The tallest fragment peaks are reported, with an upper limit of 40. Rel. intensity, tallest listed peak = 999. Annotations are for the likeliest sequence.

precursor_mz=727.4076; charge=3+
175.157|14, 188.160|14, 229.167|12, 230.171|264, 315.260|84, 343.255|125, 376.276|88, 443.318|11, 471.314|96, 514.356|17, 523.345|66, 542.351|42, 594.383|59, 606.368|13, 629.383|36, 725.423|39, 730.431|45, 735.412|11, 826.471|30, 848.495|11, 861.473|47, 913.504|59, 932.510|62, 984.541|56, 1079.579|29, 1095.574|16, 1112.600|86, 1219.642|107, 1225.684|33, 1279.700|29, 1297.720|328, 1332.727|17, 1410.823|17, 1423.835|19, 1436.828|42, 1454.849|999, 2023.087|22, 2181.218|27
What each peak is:
230.171  cleaved tag
1219.642  b7+
376.276  y1+
1332.727  b8+
606.368  y3+
735.412  y4+
848.495  y5+
Call: (tmt)-MK(tmt)GEAEDILETEK(tmt) - 0.90
PTMs: a TMT 6/10/11-plex tag on the N-terminus, a TMT 6/10/11-plex tag on K2 and a TMT 6/10/11-plex tag on K13
Elemental formula: C86[13C]12H165N18[15N]3O31S
Theoretical neutral mass: 2179.2015 Da
Error: -0.2 ppm
Backbone bonds with an ion: 5 of 12
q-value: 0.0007
Neutral mass: 2179.201 Da

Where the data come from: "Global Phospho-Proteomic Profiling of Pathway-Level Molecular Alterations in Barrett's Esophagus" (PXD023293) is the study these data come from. Sample source (organism): Homo sapiens. Conditions of this sample: material: esophageal biopsy; multiplexed: Barrett's esophagus, paired adjacent normal and non-Barrett's control biopsies. Digestion: trypsin. Data acquired on Q Exactive HF-X. Multiply charged fragments may be listed at their singly charged m/z, since the data were charge-deconvoluted.